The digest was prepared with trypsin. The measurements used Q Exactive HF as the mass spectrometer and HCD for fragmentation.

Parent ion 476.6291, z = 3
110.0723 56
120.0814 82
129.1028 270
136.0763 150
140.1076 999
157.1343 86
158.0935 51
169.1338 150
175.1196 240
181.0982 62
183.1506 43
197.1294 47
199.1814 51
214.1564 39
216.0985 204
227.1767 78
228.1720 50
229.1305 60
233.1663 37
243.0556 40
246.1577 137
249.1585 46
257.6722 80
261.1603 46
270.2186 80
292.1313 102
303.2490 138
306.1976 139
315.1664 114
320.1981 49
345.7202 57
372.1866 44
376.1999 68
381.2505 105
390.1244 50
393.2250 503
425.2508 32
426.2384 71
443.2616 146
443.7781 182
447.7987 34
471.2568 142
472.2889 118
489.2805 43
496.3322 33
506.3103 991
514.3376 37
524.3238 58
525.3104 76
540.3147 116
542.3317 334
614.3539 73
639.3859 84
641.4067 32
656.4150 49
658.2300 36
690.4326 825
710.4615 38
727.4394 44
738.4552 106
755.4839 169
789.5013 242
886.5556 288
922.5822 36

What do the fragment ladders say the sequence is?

The precursor m/z of 476.6291 at charge 3+ translates to a neutral mass of 1426.865 Da.

y-ion series, C-terminus onward, starting at 19.018 (water plus a proton):
y1 175.1196: +156.1018 = R
y2 246.1577: +71.0381 = A
y3 393.2250: +147.0673 = F
y4 506.3103: +113.0853 = L/I
y ion 690.4326: +184.1223 = a mass that would fit A + L/I
y ion 789.5013: +99.0687 = V
y ion 886.5556: +97.0543 = P
Remainder from the last y ion to MH+: 541.32 = an unresolved gap

b series, read from the N-terminus, starting from a proton (1.007):
b2 228.1720: +227.1647 = a mass that would fit K + V
b4 443.2616: +215.0896 = a mass that would fit N + T, or Q + S
b5 542.3317: +99.0701 = V
b6 639.3859: +97.0542 = P
b7 738.4552: +99.0693 = V
b ion 922.5822: +184.1270 = a mass that would fit A + L/I

What the steps support is {227.1647}{215.0896}VPV{184.1270}LFAR; they leave the rest open. Leu and Ile weigh the same, so both are written L.

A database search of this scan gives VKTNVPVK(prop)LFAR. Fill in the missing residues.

227.1647: VK, 227.163 by calculation
215.0896: TN, 215.091 by calculation
184.1270: K(prop), 184.121 by calculation
The whole peptide comes to 1426.866 Da, against 1426.865 measured.

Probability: 85%
Fragment annotation: 120.0814 -> imm. F | 158.0935 -> y1-NH3 | 169.1338 -> internal VP-CO | 175.1196 -> y1 | 197.1294 -> internal VP | 216.0985 -> internal TN | 228.1720 -> b2 | 229.1305 -> y2-NH3 | 233.1663 -> internal LF-CO | 246.1577 -> y2 | 261.1603 -> internal LF | 315.1664 -> internal TNV | 320.1981 -> b6^2+ | 345.7202 -> y5^2+ | 376.1999 -> y3-NH3 | 381.2505 -> internal PVK(prop) | 393.2250 -> y3 | 425.2508 -> b4-H2O | 426.2384 -> b4-NH3 | 443.2616 -> b4 | 443.7781 -> y7^2+ | 489.2805 -> y4-NH3 | 506.3103 -> y4 | 514.3376 -> a5 | 524.3238 -> b5-H2O | 525.3104 -> b5-NH3 | 542.3317 -> b5 | 639.3859 -> b6 | 641.4067 -> internal PVK(prop)LF | 690.4326 -> y5 | 710.4615 -> a7 | 738.4552 -> b7 | 789.5013 -> y6 | 886.5556 -> y7 | 922.5822 -> b8